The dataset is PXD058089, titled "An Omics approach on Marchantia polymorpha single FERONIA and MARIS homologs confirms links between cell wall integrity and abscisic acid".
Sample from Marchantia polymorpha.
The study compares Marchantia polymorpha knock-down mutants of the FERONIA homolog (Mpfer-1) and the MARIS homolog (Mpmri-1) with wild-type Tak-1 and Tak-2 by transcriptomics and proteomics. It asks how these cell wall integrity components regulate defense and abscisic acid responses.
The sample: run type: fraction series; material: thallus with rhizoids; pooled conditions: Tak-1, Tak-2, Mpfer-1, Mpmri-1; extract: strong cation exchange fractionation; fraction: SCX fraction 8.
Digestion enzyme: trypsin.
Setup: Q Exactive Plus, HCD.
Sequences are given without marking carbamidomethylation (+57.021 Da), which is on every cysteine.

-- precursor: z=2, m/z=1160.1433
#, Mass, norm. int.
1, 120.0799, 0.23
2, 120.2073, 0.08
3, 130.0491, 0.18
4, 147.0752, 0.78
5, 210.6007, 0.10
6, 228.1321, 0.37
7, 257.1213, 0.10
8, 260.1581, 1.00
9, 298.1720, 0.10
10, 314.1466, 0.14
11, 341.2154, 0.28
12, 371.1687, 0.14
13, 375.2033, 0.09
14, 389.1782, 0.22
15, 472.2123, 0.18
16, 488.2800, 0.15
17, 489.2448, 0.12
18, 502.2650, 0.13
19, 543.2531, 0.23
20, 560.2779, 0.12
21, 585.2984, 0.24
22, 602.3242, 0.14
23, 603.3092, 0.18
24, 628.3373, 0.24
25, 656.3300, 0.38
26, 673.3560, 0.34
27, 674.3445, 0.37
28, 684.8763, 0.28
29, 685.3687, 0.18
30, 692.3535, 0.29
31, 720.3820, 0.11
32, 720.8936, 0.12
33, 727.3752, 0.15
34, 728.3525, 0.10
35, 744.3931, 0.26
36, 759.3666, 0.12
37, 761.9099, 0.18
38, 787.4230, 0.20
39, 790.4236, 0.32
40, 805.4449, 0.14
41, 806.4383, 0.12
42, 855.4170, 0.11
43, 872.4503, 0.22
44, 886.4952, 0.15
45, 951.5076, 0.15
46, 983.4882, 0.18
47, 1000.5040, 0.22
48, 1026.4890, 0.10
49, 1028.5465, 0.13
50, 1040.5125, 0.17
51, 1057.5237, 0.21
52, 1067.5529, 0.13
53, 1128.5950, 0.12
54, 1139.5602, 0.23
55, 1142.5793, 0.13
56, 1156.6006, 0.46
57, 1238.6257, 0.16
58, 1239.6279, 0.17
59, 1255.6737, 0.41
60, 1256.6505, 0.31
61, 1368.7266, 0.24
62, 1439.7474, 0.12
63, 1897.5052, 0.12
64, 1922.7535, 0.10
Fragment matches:
ion	m/z
y(1) +Q	147.08
y(2) +I	260.16
y(9)	951.51
b(2) +IN	228.13
b(3) +I	341.22
b(4) +F	488.28
b(5) +N	602.32
b(6) +A	673.36
b(7) +A	744.39
b(8) +Q	872.45
b(9) +Q	1000.50
b(10) +G	1057.52
b(11) +V	1156.60
b(12) +V	1255.67
b(13) +I	1368.73
y(1)-NH3	130.05
b(5)-NH3	585.30
b(6)-NH3	656.33
b(7)-NH3	727.38
b(8)-NH3	855.42
b(9)-NH3	983.49
b(10)-NH3	1040.51
b(11)-NH3	1139.56
b(12)-NH3	1238.63
int QQ	257.12
int NIFN	489.24
imm(F)	120.08
b(12)-NH3 13C	1239.63
Best candidate: INIFNAAQQGVVIATGFTTIIQ
Estimated confidence: firm, 98%
Mods: none; Calculated mass: 2318.2634 Da; Error: +3.7 ppm; Share of listed intensity explained: 56%; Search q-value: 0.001; Observed mass: 2318.272 Da; Order not shown by the fragments: I1-N2, A14-I20